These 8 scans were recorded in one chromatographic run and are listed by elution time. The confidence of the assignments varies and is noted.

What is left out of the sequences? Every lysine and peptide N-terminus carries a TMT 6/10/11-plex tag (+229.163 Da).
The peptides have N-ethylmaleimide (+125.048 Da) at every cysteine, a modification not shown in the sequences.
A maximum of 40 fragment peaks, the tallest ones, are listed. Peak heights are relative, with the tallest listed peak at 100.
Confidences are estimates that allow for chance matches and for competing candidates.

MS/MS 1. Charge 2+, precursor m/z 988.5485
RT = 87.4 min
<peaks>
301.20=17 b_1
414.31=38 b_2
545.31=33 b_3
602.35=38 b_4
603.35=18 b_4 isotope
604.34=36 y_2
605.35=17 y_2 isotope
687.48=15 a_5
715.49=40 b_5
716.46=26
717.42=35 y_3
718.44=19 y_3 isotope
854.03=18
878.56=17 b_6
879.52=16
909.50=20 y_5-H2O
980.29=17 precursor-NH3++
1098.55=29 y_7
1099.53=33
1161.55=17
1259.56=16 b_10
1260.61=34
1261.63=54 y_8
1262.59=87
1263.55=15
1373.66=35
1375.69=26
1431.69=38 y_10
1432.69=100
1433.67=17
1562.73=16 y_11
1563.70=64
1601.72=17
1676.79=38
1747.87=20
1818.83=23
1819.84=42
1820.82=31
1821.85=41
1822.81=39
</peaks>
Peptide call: ALMGLYNGQ[Ammonia-loss]VLCK, probability 40%; alternatively ALMGLYN[Ammonia-loss]GQVLCK, probability 35%; alternatively something else, probability 25%
The peaks do not settle the modification site.
Precursor neutral mass: 1975.082 Da

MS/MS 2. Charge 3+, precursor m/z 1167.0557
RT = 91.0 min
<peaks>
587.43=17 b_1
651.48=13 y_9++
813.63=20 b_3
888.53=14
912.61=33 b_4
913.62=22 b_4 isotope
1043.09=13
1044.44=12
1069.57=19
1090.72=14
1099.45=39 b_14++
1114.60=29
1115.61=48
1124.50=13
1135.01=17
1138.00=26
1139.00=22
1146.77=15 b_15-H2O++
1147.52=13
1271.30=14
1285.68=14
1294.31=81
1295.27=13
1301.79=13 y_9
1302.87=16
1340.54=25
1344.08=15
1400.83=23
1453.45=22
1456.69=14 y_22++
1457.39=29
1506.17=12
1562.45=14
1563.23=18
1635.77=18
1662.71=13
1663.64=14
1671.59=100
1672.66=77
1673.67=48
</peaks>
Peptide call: KILVPALMVTAEKDIVLRPEMSK selected as M+1, probability 40%; alternatively something else, probability 60%
Precursor neutral mass: 3498.145 Da (M+1 peak)

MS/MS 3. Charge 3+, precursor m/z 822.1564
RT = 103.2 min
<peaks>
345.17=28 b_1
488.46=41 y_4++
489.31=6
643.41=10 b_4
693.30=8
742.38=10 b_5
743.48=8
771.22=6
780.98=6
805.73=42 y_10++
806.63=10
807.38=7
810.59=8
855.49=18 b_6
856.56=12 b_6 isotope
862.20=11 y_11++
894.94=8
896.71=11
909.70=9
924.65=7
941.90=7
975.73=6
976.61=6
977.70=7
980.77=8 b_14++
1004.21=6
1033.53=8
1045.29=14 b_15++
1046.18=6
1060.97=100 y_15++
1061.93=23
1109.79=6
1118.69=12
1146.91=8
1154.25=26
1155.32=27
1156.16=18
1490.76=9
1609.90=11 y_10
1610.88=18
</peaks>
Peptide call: N[Deamidated]GLQVLPGAFFDKLEK, probability 95%
Calculated monoisotopic mass: 2463.4346 Da | Bonds covered: 7 of 15 | Organism: Mus musculus | Precursor neutral mass: 2463.447 Da

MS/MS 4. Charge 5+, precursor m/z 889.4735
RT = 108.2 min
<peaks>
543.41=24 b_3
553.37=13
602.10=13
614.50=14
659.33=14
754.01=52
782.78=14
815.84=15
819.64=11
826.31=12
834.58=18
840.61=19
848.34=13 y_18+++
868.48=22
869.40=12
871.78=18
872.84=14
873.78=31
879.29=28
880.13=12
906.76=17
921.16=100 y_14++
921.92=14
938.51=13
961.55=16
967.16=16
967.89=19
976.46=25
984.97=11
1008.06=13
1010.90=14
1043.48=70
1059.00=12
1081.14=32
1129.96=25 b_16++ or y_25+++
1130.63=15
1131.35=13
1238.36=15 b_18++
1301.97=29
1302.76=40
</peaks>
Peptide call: SLLPNSSQDELMEVEKSEQPLSQVLPSLS[Phospho]PEHK, probability 35%; alternatively SLLPNSSQDELMEVEKSEQPLSQVLPS[Phospho]LSPEHK, probability 25%; alternatively something else, probability 40%
The peaks do not settle the modification site.
Precursor neutral mass: 4442.331 Da

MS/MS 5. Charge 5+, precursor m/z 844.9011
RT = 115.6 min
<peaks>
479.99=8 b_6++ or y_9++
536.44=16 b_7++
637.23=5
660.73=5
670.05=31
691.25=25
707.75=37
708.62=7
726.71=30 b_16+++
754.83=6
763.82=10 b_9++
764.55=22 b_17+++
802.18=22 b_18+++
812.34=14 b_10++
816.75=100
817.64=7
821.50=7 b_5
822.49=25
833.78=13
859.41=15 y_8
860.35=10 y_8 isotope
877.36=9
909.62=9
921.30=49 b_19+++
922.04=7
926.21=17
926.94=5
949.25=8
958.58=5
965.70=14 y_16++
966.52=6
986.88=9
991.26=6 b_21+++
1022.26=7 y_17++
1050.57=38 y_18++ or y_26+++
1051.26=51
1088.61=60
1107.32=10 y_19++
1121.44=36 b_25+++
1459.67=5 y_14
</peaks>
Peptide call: YIFPAHLPKPTLAVIGLIKPLGSM[Oxidation]VPTGETQAR selected as M+1, probability 65%; alternatively something else, probability 35%
Precursor neutral mass: 4219.469 Da (M+1 peak)

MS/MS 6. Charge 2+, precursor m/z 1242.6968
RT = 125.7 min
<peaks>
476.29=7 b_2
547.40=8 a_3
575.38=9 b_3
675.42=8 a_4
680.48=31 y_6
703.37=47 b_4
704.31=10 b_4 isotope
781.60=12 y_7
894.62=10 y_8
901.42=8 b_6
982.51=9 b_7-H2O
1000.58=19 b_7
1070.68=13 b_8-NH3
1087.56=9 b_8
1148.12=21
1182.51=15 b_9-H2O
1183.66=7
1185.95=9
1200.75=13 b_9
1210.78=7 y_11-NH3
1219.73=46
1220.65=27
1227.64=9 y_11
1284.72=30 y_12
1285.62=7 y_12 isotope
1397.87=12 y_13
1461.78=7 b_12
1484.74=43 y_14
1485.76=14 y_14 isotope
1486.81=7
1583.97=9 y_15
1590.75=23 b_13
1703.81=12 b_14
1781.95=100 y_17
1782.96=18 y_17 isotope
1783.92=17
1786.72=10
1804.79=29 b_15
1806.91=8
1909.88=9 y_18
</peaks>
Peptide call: MS[Formyl]VQPTVSLGGFEITPPVVLR, probability 90%
Calculated monoisotopic mass: 2483.3661 Da | Bonds covered: 12 of 20 | Organism: Mus musculus | Precursor neutral mass: 2483.379 Da

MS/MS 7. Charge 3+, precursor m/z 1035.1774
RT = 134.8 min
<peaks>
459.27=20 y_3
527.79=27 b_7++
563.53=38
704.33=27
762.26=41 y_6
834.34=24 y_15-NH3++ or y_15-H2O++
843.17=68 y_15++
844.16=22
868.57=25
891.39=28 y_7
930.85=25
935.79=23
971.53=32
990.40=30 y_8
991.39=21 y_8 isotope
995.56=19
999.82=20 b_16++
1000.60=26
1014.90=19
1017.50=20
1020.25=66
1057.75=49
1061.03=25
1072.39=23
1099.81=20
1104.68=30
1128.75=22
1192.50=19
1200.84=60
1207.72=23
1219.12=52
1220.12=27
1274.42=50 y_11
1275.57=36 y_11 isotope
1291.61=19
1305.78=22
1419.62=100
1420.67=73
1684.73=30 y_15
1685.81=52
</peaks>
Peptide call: ICDPGLTSFEPEALGNLVEGMDFHR selected as M+2, probability 85%; alternatively something else, probability 15%
Calculated monoisotopic mass: 3100.4837 Da | Bonds covered: 8 of 24 | Organism: Mus musculus | Precursor neutral mass: 3102.510 Da (M+2 peak)

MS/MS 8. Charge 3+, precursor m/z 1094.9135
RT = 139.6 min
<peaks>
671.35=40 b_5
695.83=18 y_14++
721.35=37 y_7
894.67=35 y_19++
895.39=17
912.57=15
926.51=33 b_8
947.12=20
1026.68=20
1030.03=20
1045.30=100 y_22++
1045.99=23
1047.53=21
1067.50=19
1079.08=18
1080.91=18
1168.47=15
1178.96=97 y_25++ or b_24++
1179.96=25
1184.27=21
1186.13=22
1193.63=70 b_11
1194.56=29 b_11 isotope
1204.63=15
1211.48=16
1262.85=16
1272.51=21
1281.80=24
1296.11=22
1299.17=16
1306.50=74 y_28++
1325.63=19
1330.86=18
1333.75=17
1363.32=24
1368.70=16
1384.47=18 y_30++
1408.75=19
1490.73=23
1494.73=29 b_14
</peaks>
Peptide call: GDIGVPGTPGLPGFPGVSGPPGITGFPGFTGSR selected as M+1, probability 90%
Calculated monoisotopic mass: 3280.7084 Da | Bonds covered: 7 of 32 | Organism: Mus musculus | Precursor neutral mass: 3281.719 Da (M+1 peak)

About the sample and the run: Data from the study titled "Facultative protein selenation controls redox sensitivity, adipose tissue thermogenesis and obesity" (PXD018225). The sample analysed here came from Mus musculus. The study developed a mass spectrometric method to detect selenium incorporated into proteins in place of sulfur, focusing on thermogenic adipose tissue in mice. It examined facultative selenocysteine incorporation at cysteine sites such as UCP1 C253 and the effect of dietary selenium supplementation. Digest: trypsin. The instrument was LTQ Orbitrap Velos, and the fragmentation method was CID. Fragment m/z values are accurate only to about 0.5.